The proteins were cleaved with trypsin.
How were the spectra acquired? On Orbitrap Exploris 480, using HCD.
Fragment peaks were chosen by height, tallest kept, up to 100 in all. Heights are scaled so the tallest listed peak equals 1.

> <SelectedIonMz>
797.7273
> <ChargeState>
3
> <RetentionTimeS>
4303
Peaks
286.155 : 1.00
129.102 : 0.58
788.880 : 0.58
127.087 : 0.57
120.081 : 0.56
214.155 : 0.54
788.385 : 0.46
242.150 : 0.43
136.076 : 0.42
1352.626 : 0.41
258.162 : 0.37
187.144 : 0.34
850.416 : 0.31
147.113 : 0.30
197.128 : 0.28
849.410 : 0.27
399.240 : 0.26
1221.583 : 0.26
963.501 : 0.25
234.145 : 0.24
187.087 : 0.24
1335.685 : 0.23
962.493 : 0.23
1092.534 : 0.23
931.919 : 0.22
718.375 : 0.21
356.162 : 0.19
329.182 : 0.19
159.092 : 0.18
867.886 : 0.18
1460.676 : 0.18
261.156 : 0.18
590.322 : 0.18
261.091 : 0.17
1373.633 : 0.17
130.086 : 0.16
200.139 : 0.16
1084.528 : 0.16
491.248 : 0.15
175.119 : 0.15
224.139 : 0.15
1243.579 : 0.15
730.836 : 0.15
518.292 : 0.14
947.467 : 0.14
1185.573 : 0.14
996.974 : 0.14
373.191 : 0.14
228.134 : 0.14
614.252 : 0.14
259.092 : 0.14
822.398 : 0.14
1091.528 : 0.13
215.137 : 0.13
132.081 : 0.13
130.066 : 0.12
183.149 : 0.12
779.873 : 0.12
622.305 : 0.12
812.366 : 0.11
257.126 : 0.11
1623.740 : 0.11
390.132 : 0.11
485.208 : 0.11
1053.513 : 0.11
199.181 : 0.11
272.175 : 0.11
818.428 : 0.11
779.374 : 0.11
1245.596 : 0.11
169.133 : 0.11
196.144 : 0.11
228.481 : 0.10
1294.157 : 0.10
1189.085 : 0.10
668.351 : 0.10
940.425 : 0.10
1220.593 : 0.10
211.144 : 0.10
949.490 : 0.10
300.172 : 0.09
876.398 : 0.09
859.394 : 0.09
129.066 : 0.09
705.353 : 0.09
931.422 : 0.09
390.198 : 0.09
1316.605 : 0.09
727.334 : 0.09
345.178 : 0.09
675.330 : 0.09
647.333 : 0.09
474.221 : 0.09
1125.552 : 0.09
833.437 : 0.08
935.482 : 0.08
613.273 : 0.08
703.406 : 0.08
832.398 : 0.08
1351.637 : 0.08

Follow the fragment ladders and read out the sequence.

Given a precursor m/z of 797.7273 and a charge of 3+, the neutral mass equals 2390.160 Da.

y ladder (C-terminus first), start = water + proton (19.018):
y1 147.113: +128.095 = K
y2 234.145: +87.032 = S
y4 491.248: +257.103 = tentatively A + W, or E + Q, order unknown
y5 590.322: +99.074 = V
y6 703.406: +113.084 = L/I
y7 818.428: +115.022 = D
y8 947.467: +129.039 = E
y9 1084.528: +137.061 = H
y10 1185.573: +101.045 = T
y11 1316.605: +131.032 = M
y12 1373.633: +57.028 = G
y13 1460.676: +87.043 = S
y14 1623.740: +163.064 = Y
Last y ion to whole peptide (MH+): 767.43 = an unread stretch

Start at 1.007 (a proton) and follow the b series from the N-terminus:
b2 286.155: +285.148 = tentatively E + R, or V + W, order unknown
b3 399.240: +113.085 = L/I

Between the cleavages of b 399.240 and y 1623.740, by the precursor mass: 369.19 = an unread stretch

Together the steps give (285.148 Da)L(369.19 Da)YSGMTHEDLV(257.103 Da)SK, with each open stretch written as its mass. L stands for leucine or isoleucine, which have the same mass.

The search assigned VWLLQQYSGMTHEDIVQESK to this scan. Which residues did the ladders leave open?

The gap of 285.148 is VW, calculated 285.148.
The gap of 369.19 is LQQ, calculated 369.201.
The gap of 257.103 is QE, calculated 257.101.
Its calculated mass is 2390.158 Da, and the precursor gives 2390.160.

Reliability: 99%
Interpreted peaks:
ion	m/z
y1	147.113
y2	234.145
y4	491.248
y5	590.322
y6	703.406
y7	818.428
y8	947.467
y9	1084.528
y10	1185.573
y11	1316.605
y12	1373.633
y13	1460.676
y13^2	730.836
y14	1623.740
y14^2	812.366
y15^2	876.398
y16^2	940.425
y17^2	996.974
y18^2	1053.513
b2	286.155
b3	399.240
y1-H2O	129.102
y1-NH3	130.086
y3-H2O	345.178
y4-NH3	474.221
y15-NH3^2	867.886
y16-H2O^2	931.422
y16-NH3^2	931.919
a2	258.162
Imm-Y	136.076
Imm-W	159.092